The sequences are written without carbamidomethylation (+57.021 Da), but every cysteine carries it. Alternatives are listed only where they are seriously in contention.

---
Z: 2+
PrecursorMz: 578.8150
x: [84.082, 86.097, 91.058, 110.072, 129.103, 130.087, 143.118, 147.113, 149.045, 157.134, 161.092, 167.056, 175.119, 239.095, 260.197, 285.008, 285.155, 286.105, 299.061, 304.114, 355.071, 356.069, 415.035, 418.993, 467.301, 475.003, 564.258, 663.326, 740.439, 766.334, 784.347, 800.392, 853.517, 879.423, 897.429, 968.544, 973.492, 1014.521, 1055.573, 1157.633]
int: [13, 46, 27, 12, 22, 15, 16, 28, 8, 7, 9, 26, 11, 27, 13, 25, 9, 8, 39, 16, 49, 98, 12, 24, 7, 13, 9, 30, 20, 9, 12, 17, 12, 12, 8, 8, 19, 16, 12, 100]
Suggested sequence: TSDIHETIIK
Assignment confidence: 99%
Other contenders: none close
Molecular formula: C50H85N13O18; Calculated mass: 1155.6136 Da; Intensity explained: 30%; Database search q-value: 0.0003; Order not shown by the fragments: I4-T7
Matched peaks: imm(K-NH3) = 84.082 | imm(L/I) = 86.097 | imm(H) = 110.072 | y1-H2O = 129.103 | y1-NH3 = 130.087 | y1 = 147.113 | a2 = 161.092 | y2 = 260.197 | b3-H2O = 286.105 | b3 = 304.114 | b7-H2O = 766.334 | b7 = 784.347 | y7 = 853.517 | b8-H2O = 879.423 | b8 = 897.429 | y8 = 968.544 | y9 = 1055.573

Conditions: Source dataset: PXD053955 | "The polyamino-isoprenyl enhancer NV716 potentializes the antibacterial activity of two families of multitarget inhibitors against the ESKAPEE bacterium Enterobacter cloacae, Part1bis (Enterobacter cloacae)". Species sampled: Enterobacter cloacae. Sample conditions: strain: ATCC 23355; material: cell lysate; extract: streptavidin enrichment of click-labelled proteins. The proteins were cleaved with trypsin. MS instrument: Q Exactive Plus. The software merged each recognised isotope cluster into one peak at charge 1.